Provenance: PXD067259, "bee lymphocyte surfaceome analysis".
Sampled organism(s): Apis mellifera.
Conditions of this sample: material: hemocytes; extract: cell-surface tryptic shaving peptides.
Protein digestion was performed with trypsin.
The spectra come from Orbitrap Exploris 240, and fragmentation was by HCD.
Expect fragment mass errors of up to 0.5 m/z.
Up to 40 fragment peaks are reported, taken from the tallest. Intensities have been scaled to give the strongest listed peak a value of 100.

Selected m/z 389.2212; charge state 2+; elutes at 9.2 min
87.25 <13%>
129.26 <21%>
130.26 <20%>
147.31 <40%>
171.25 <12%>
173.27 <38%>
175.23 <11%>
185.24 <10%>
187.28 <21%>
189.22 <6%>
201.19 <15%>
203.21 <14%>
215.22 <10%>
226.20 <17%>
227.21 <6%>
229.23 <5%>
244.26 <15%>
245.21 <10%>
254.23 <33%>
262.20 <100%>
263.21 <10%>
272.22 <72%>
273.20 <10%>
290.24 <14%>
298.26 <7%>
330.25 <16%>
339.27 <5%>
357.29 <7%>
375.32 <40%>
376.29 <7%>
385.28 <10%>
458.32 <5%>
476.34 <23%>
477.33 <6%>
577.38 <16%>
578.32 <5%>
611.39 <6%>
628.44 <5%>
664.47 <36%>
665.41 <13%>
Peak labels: 147.31 [y1], 262.20 [y2], 375.32 [y3], 476.34 [y4], 577.38 [y5], 664.47 [y6], 201.19 [b2], 129.26 [y1-H2O], 244.26 [y2-H2O], 357.29 [y3-H2O], 458.32 [y4-H2O], 385.28 [b4-H2O], 173.27 [a2], 376.29 [y3 iso1], 477.33 [y4 iso1], 578.32 [y5 iso1], 665.41 [y6 iso1]
Leading candidate: ISTTIDK
Chance of being right: 0.99
Modified residues: none | Elemental formula: C33H60N8O13 | Calculated mass: 776.4280 Da | Matched intensity: 54% | Bonds covered: 6 of 6 | Residues whose order the peaks leave open: none